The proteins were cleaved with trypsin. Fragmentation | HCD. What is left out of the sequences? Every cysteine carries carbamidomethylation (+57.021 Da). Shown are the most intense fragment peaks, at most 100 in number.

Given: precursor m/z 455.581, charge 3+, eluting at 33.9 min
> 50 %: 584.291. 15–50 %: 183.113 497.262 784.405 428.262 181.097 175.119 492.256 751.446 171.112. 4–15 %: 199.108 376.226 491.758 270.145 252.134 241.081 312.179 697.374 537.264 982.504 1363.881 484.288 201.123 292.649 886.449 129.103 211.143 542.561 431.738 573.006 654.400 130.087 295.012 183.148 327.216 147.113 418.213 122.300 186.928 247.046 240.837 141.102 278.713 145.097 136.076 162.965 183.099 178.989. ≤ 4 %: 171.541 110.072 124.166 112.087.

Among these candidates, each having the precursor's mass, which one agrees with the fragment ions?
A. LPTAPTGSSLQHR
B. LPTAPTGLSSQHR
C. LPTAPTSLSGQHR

C, which is LPTAPTSLSGQHR. b and y ions matched in the spectrum: 6 for A, 7 for B and 10 for C.

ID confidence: 0.99
Peak labels:
110.072 imm(H)
112.087 imm(R-NH3)
175.119 y1
183.148 a2
211.143 b2
252.134 int. PTA-H2O
270.145 int. PTA
292.649 y5(2+)
312.179 y2
491.758 y9(2+)
497.262 y4
584.291 y5
697.374 y6
784.405 y7
982.504 y9